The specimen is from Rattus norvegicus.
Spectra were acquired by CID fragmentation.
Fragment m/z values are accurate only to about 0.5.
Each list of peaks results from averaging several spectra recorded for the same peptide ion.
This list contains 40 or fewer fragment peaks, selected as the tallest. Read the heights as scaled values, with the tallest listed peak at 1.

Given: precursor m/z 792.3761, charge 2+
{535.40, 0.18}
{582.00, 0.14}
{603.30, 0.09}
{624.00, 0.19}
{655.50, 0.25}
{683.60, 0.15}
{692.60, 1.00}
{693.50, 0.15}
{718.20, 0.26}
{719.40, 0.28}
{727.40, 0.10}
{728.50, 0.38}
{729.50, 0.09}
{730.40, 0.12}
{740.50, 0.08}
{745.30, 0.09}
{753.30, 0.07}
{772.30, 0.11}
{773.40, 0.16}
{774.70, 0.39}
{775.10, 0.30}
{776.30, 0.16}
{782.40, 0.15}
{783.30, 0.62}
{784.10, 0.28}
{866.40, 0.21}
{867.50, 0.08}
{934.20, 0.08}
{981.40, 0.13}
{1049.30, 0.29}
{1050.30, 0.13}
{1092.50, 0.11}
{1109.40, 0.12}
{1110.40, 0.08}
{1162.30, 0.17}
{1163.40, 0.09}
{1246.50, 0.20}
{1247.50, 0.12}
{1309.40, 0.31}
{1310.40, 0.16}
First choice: AEHHQDSEDLFKK (almost certain)
Elemental formula: C68H102N20O24
Calculated monoisotopic mass: 1582.7376 Da
Cleavages seen: 10 of 12
Identified fragments: {"535.40": "y4+", "866.40": "y7+", "981.40": "y8+", "1109.40": "y9+", "1246.50": "y10+", "624.00": "y10++", "692.60": "y11++", "603.30": "b5+", "718.20": "b6+", "934.20": "b8+", "1049.30": "b9+", "1162.30": "b10+", "1309.40": "b11+", "719.40": "b12++", "783.30": "parent-H2O++", "867.50": "y7+ 13C", "1050.30": "b9+ 13C", "1110.40": "y9+ 13C", "1163.40": "b10+ 13C", "1247.50": "y10+ 13C", "1310.40": "b11+ 13C"}